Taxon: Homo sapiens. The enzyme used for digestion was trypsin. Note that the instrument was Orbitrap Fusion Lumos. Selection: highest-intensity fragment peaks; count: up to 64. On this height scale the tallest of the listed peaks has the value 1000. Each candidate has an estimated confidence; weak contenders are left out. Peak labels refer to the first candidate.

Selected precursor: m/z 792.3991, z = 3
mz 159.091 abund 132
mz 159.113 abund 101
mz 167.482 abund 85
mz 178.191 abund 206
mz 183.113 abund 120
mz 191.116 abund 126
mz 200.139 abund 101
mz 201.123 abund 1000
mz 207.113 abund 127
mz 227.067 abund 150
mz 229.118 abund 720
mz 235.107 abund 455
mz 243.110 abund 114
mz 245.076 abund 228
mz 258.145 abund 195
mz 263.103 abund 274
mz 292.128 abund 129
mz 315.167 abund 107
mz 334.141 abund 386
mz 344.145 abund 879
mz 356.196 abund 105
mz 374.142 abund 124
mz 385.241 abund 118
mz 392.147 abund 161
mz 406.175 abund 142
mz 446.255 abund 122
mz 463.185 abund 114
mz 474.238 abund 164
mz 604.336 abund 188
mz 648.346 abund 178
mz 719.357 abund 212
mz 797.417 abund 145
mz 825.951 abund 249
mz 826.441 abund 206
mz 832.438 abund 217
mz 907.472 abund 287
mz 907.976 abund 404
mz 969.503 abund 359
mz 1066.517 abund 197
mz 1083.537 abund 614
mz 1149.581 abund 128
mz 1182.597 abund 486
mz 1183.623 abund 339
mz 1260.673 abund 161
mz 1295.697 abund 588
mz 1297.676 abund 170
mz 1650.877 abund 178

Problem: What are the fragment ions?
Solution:
ion	m/z
a2	201.123
b3	344.145
b2	229.118
y9	1083.537
y11	1295.697
y10	1182.597
internal AY	235.107
y16++ M+1	907.976
internal DFA	334.141
y8	969.503
y16++	907.472
internal DF	263.103
y15++	825.951
internal ED	245.076
y7	832.438
y6	719.357
y9-NH3	1066.517
y2-NH3	258.145
y5	604.336
y15	1650.877
y11++	648.346
internal EDF	392.147
internal ED-H2O	227.067
internal AYG	292.128
internal AY-CO	207.113
internal EDFA	463.185
internal GAN	243.110

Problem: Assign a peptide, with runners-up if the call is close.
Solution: VEDFAYGANILVNHLDESLQK - 99%

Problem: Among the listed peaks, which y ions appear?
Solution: y5, y6, y7, y8, y9, y10, y11, y15 and y16.

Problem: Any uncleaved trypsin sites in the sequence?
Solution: There are none.